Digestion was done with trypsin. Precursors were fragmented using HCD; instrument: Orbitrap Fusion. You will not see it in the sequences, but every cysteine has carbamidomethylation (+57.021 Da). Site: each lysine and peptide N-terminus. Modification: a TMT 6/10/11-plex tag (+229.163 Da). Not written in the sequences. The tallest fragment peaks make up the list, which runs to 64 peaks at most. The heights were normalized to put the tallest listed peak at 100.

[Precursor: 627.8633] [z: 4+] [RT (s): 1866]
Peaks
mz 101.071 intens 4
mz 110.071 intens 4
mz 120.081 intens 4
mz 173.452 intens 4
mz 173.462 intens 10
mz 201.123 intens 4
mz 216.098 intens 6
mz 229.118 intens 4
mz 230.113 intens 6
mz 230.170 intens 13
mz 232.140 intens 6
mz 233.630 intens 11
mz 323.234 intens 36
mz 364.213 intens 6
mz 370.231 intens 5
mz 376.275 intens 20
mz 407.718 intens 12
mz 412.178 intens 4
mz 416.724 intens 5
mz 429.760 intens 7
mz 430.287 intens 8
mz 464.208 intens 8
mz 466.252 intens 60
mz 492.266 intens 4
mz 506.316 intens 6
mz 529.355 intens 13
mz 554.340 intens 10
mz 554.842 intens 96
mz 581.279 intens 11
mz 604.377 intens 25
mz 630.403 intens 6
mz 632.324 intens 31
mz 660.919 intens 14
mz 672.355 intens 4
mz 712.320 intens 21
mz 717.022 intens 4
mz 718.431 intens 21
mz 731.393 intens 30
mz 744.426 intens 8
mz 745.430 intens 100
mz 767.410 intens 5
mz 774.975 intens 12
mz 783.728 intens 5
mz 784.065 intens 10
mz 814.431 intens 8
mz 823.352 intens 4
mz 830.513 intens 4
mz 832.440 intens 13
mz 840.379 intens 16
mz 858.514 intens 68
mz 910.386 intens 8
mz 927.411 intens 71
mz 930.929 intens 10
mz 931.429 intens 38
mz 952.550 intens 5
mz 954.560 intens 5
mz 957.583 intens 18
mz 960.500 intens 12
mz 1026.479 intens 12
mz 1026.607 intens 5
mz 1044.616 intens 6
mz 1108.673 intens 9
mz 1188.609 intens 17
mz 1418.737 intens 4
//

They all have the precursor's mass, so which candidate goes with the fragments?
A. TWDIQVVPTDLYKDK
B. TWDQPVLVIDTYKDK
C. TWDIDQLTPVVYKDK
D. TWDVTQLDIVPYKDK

Pick D, TWDVTQLDIVPYKDK. Totals of matched b and y ions: 3 for A, 3 for B, 3 for C and 14 for D.

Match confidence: 99%
Annotated peaks:
376.275 y1
506.316 y4^2
1108.673 y5
554.842 y5^2
370.231 y5^3
604.377 y6^2
660.919 y7^2
718.431 y8^2
774.975 y9^2
632.324 b3
731.393 b4
832.440 b5
960.500 b6
1188.609 b8
814.431 b5-18
101.071 imm Q
230.170 intact tag
Apparently also in the isolation window: SIVTDLVSQMDPHGR [z=3] - y2 232.140, b2 430.287, y4 466.252, b3 529.355, y5 581.279, b4 630.403, y6 712.320, b5 745.430, y7 840.379, b6 858.514, y8 927.411, b7 957.583, y9 1026.479, b8 1044.616, b11 1418.737